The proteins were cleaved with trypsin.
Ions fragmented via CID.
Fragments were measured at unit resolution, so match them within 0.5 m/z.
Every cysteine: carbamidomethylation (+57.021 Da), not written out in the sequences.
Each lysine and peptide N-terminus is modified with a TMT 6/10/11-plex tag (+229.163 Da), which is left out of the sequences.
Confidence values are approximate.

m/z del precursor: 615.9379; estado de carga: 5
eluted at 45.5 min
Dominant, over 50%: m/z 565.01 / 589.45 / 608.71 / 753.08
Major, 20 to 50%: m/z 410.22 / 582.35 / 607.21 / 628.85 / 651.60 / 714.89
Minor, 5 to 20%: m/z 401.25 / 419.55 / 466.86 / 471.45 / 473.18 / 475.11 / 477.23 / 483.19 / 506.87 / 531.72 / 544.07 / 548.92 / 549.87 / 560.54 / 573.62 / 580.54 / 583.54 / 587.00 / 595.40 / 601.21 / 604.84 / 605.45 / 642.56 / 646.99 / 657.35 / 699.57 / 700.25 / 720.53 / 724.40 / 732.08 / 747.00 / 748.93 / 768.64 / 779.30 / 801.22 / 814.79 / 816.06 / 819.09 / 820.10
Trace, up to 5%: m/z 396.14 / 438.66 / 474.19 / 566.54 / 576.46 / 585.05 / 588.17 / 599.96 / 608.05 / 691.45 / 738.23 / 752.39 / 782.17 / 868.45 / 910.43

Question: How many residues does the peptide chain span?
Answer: The peptide has 21 residues.

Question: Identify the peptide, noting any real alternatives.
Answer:
1. ATTDNSPSSKAEDGPAKEEPK: 99%

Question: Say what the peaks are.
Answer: 473.18: y2, 580.54: y6++, 628.85: y7++, 753.08: y15+++, 724.40: b10++, 474.19: y2 isotope

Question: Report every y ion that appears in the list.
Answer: y2, y6, y7 and y15.

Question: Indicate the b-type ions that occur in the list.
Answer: b10.

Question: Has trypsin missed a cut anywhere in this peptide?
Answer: Yes, 2; the enzyme did not cut after K10 and K17.